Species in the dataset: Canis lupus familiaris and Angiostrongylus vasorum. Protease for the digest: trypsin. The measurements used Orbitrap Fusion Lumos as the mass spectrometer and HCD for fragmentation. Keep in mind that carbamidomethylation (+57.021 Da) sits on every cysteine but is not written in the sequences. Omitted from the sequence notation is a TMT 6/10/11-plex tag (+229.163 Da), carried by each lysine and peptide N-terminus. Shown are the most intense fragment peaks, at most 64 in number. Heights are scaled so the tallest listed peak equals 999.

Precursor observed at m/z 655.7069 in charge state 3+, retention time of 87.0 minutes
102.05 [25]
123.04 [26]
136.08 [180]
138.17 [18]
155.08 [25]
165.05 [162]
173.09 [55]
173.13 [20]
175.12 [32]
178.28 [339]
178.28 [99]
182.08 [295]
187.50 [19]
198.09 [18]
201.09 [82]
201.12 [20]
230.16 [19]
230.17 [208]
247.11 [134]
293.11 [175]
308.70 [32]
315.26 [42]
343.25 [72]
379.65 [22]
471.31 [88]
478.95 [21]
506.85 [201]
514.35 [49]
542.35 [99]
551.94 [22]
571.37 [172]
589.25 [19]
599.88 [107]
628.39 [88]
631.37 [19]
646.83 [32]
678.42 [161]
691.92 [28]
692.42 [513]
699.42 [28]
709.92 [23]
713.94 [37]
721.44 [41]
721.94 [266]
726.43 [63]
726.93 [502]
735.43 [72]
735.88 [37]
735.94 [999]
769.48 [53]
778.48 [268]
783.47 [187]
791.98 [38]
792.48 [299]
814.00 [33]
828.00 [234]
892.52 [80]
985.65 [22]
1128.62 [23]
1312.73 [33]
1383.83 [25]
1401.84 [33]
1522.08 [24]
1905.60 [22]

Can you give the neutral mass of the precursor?
1964.099 Da, i.e. (m/z − 1.00728) × 3.

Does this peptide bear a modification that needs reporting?
No.

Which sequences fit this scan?
LQALKEGGGASLAEY
How sure: firm

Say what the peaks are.
Imm-E at 102.05 | Imm-Y at 136.08 | AE-CO internal at 173.09 | SL-CO internal at 173.13 | y1 at 182.08 | AE internal at 201.09 | SL internal at 201.12 | whole tag at 230.17 | y2-H2O at 293.11 | a1 at 315.26 | b1 at 343.25 | b2 at 471.31 | b5 2+ at 506.85 | a3 at 514.35 | b3 at 542.35 | b6 2+ at 571.37 | b7 2+ at 599.88 | b8 2+ at 628.39 | y11-H2O 2+ at 646.83 | b10 2+ at 692.42 | b11-H2O 2+ at 726.93 | b11 2+ at 735.94 | b12-H2O 2+ at 783.47 | b12 2+ at 792.48 | b13 2+ at 828.00 | b14 2+ at 892.52 | b10 at 1383.83

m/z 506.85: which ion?
It is b5 2+ at m/z 506.85: the first 5 residues (LQALK), charge 2+.

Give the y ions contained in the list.
y1.